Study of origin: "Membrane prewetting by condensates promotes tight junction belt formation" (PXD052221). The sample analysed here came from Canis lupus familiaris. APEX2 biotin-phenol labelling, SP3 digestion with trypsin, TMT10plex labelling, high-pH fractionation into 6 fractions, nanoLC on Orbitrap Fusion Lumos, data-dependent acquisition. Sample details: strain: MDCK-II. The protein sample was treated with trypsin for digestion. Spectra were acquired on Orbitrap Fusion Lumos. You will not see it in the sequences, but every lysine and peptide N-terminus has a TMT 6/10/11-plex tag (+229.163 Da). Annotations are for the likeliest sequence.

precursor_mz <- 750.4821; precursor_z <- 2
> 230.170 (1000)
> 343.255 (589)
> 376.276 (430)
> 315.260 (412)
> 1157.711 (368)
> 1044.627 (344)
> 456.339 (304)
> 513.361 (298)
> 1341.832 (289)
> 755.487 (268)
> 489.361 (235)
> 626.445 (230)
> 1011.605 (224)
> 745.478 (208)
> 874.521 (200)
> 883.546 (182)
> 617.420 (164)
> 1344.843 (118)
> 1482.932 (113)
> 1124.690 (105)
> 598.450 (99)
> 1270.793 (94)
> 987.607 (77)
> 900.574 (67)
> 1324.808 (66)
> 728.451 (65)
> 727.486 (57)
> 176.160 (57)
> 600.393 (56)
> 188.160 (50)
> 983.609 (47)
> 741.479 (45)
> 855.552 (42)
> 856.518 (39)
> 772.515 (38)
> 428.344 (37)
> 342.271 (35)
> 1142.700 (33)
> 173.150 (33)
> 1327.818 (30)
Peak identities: 376.276 is y1+ | 489.361 is y2+ | 617.420 is y3+ | 745.478 is y4+ | 874.521 is y5+ | 987.607 is y6+ | 1044.627 is y7+ | 1157.711 is y8+ | 343.255 is b1+ | 456.339 is b2+ | 513.361 is b3+ | 626.445 is b4+ | 755.487 is b5+ | 883.546 is b6+ | 1011.605 is b7+ | 1124.690 is b8+ | 600.393 is y3-NH3+ | 728.451 is y4-NH3+ | 856.518 is y5-H2O+ | 315.260 is a1+ | 428.344 is a2+ | 598.450 is a4+ | 855.552 is a6+ | 983.609 is a7+ | 741.479 is precursor-H2O++ | 230.170 is cleaved tag
ID: ILGLEQQLK
Estimated confidence: very strong, 99%
PTMs: only the fixed ones
Explained intensity: 85%
Backbone bonds with an ion: 8 of 8
Residues whose order the peaks leave open: none